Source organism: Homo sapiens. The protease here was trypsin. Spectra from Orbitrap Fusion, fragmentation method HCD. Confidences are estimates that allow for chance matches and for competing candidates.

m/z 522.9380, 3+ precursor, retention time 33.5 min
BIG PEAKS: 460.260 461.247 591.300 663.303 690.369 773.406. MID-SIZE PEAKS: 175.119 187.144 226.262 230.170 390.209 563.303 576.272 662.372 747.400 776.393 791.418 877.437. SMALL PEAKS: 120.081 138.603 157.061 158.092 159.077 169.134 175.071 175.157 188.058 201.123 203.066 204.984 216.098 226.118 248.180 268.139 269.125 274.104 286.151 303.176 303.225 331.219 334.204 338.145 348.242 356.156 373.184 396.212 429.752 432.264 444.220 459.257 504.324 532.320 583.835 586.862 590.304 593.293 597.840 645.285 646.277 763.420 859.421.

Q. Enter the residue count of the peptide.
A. Its length is 12 residues.

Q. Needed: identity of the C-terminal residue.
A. It is arginine (R).

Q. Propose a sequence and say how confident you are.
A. (tmt)-TEMVTISDASQR
Estimated confidence: 99%
Other possibilities: -

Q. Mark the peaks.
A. 591.30 [b3], 663.30 [y6], 460.26 [b2], 461.25 [y4], 773.41 [b5-H2O], 690.37 [b4], 791.42 [b5], 576.27 [y5], 175.12 [y1], 776.39 [y7], 877.44 [y8], 563.30 [a3], 230.17 [cleaved tag], 662.37 [a4], 390.21 [y3], 203.07 [internal SD], 331.22 [b1], 286.15 [y2-NH3], 216.10 [internal SQ], 763.42 [a5], 158.09 [y1-NH3], 432.26 [a2], 646.28 [y6-NH3], 303.18 [y2], 201.12 [internal VT], 175.07 [internal SD-CO], 274.10 [internal SDA], 444.22 [y4-NH3], 645.29 [y6-H2O], 373.18 [y3-NH3], 859.42 [y8-H2O], 159.08 [internal AS], 303.23 [a1]